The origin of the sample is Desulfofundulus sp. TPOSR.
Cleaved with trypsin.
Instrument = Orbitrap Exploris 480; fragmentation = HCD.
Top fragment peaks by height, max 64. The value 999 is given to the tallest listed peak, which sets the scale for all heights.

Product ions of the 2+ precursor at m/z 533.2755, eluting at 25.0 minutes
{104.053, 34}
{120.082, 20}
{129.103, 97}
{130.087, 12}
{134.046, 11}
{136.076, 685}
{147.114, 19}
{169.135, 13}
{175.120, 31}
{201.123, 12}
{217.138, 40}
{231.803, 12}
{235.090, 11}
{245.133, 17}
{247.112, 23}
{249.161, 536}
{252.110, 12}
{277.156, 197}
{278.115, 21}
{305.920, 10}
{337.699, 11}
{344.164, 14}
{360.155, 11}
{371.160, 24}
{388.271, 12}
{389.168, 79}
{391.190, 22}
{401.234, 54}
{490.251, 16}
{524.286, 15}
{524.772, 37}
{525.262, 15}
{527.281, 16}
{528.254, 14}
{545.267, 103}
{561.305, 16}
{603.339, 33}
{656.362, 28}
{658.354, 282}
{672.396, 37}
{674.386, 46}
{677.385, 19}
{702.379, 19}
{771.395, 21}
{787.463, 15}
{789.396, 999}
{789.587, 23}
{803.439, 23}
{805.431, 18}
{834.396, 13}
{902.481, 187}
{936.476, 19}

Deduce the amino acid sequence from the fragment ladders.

In neutral form, the 2+ precursor at m/z 533.2755 has a mass of 1064.536 Da.

y ladder (C-terminus first), start = water + proton (19.018):
y1 134.046: +115.028 = D
y2 235.090: +101.044 = T
y4 389.168: +154.078 = a gap that may be G + P (this step gives no order)
y5 545.267: +156.099 = R
y6 658.354: +113.087 = L/I
y7 789.396: +131.042 = M
y8 902.481: +113.085 = L/I
Step from the last y ion to MH+: 163.06 = Y

b ions in order from the N-terminus, measured from a proton (1.007):
b2 277.156: +276.149 = a gap that may be L/I + Y (this step gives no order)
b? 677.385: +400.229 = a gap that this step does not resolve

That gives YLMLR{154.078}TD; these steps do not settle the rest. L is written for L/I.

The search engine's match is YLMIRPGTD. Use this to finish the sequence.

PG accounts for the 154.078 gap (calc. 154.074).
The whole peptide comes to 1064.532 Da, against 1064.536 measured.

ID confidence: secure, 99%
Ions assigned: {"y1": 134.046, "y2": 235.090, "y4": 389.168, "y5": 545.267, "y6": 658.354, "y7": 789.396, "y8": 902.481, "b2": 277.156, "b5": 677.385, "y4-H2O": 371.160, "a2": 249.161, "internal LM-CO": 217.138, "internal LM": 245.133, "internal MIR": 401.234, "immonium M": 104.053, "immonium Y": 136.076}